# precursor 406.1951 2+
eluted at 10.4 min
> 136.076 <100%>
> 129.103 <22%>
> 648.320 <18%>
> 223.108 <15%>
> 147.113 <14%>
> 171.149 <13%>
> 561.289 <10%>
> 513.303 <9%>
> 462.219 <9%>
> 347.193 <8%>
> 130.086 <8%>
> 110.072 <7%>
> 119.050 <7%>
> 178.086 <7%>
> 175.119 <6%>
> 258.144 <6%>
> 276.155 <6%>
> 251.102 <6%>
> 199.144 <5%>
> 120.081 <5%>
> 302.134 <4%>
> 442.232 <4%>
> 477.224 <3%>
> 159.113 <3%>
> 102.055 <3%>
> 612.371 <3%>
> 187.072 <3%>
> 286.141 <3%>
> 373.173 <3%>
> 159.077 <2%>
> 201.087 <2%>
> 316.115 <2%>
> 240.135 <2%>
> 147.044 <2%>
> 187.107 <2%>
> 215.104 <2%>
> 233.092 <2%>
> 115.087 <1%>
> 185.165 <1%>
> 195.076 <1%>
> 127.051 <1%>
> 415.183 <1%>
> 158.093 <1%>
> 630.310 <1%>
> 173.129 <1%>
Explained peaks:
ion	m/z
immonium E	102.055
y1-18	129.103
y1-17	130.086
immonium Y	136.076
y1	147.113
internal DA-28	159.077
internal SV-28	159.113
internal DA	187.072
internal SV	187.107
internal AE	201.087
internal VD	215.104
a2	223.108
b2-18	233.092
b2	251.102
y2-18	258.144
y2	276.155
internal VDA	286.141
internal SVD	302.134
internal DAE	316.115
y3	347.193
internal SVDA	373.173
internal VDAE	415.183
y4	462.219
y5	561.289
y6-18	630.310
y6	648.320
Top hit: YSVDAEK (confident, 99%)
Molecular formula: C35H54N8O14 | Error: -0.4 ppm | Matched intensity: 76% | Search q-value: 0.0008 | Species: Homo sapiens | Measured neutral mass: 810.376 Da | Order not shown by the fragments: none

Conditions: Derived from Homo sapiens. Conditions of this sample: strain: HEK293T; material: cell lysate; genotype: transient expression of GFP-TLNRD1; treatment: GFP-TLNRD1 bait; medium: DMEM with 10% fetal bovine serum; extract: GFP-Trap pulldown. Peptides were produced with trypsin as the protease. Setup: Orbitrap Fusion Lumos, HCD.